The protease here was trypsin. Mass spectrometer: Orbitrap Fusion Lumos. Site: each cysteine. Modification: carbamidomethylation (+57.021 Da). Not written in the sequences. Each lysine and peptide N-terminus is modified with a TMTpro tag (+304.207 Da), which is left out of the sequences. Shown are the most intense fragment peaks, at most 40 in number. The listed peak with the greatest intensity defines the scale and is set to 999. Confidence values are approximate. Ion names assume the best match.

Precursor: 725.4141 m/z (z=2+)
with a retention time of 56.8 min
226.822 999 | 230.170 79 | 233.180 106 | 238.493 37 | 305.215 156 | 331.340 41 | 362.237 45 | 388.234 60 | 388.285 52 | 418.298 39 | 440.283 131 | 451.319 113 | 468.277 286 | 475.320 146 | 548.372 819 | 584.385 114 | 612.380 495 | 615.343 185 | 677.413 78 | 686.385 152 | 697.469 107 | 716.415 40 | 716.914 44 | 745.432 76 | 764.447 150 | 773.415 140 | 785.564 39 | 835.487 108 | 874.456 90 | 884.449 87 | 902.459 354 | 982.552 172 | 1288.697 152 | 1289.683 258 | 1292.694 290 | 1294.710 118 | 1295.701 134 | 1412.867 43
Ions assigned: 305.215 cleaved tag, 440.283 a1, 451.319 y1, 468.277 b1, 548.372 y2, 615.343 b2, 677.413 y3, 686.385 b3, 716.415 precursor-H2O 2+, 716.914 precursor-H2O 2+ iso1, 764.447 y4, 773.415 b4, 835.487 y5, 874.456 a5, 884.449 b5-H2O, 902.459 b5, 982.552 y6
Putative peptide: YFASEPK [99%]
PTMs: only the fixed ones | Elemental formula: C56[13C]14H106N10[15N]4O18 | Monoisotopic mass: 1448.8161 Da | Precursor error: -1.7 ppm | Explained intensity: 48% | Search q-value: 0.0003 | Order not fixed by the main ion series: none